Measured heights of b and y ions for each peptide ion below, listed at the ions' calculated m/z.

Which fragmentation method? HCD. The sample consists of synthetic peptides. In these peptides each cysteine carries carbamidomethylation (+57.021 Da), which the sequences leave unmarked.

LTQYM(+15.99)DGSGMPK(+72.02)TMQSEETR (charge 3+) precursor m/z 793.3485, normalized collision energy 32
1. 175.1190 = 353 [y1]
2. 215.1390 = 73 [b2]
3. 276.1666 = 254 [y2]
4. 311.1456 = 10 [y5++]
5. 405.2092 = 124 [y3]
6. 440.6951 = 49 [y7++]
7. 506.2609 = 16 [b4]
8. 534.2518 = 121 [y4]
9. 591.2770 = 60 [y9++]
10. 621.2839 = 387 [y5]
11. 639.8033 = 999 [y10++]
12. 653.2963 = 45 [b5]
13. 705.3236 = 24 [y11++]
14. 749.3424 = 729 [y6]
15. 749.8312 = 41 [b13++]
16. 768.3232 = 106 [b6]
17. 825.3447 = 10 [b7]
18. 880.3829 = 223 [y7]
19. 969.3982 = 74 [b9]
20. 981.4306 = 589 [y8]
21. 987.4181 = 47 [b17++]
22. 1100.4387 = 53 [b10]
23. 1181.5466 = 45 [y9]
24. 1278.5995 = 509 [y10]
25. 1409.6399 = 11 [y11]
26. 1466.6614 = 10 [y12]

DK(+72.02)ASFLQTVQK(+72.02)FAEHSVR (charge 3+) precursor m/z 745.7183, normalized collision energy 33
1. 175.1190 = 728 [y1]
2. 274.1874 = 249 [y2]
3. 316.1503 = 999 [b2]
4. 361.2194 = 174 [y3]
5. 387.1874 = 571 [b3]
6. 498.2783 = 291 [y4]
7. 627.3209 = 236 [y5]
8. 636.8384 = 83 [y10++]
9. 687.3622 = 188 [y11++]
10. 698.3580 = 414 [y6]
11. 751.3915 = 210 [y12++]
12. 807.9335 = 253 [y13++]
13. 845.4265 = 785 [y7]
14. 881.4678 = 154 [y14++]
15. 924.9838 = 139 [y15++]
16. 960.5023 = 276 [y16++]
17. 1045.5425 = 650 [y8]
18. 1173.6011 = 986 [y9]
19. 1272.6696 = 505 [y10]
20. 1373.7172 = 623 [y11]
21. 1501.7758 = 207 [y12]
22. 1614.8599 = 111 [y13]

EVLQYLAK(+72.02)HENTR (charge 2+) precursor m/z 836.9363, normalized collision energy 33
1. 175.1190 = 215 [y1]
2. 229.1183 = 580 [b2]
3. 276.1666 = 52 [y2]
4. 342.2024 = 121 [b3]
5. 390.2096 = 142 [y3]
6. 464.2358 = 44 [y7++]
7. 470.2609 = 134 [b4]
8. 519.2521 = 230 [y4]
9. 520.7778 = 64 [y8++]
10. 602.3094 = 124 [y9++]
11. 633.3243 = 85 [b5]
12. 656.3110 = 583 [y5]
13. 666.3387 = 68 [y10++]
14. 699.3566 = 74 [b11++]
15. 722.8808 = 126 [y11++]
16. 856.4272 = 476 [y6]
17. 927.4643 = 999 [y7]
18. 1040.5483 = 839 [y8]
19. 1203.6117 = 905 [y9]
20. 1331.6703 = 438 [y10]
21. 1397.7059 = 60 [b11]
22. 1444.7543 = 168 [y11]

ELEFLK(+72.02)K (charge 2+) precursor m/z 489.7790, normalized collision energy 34
1. 147.1128 = 269 [y1]
2. 243.1339 = 157 [b2]
3. 304.1943 = 42 [y4++]
4. 347.2289 = 999 [y2]
5. 460.3130 = 422 [y3]
6. 607.3813 = 503 [y4]
7. 736.4240 = 377 [y5]
8. 849.5081 = 40 [y6]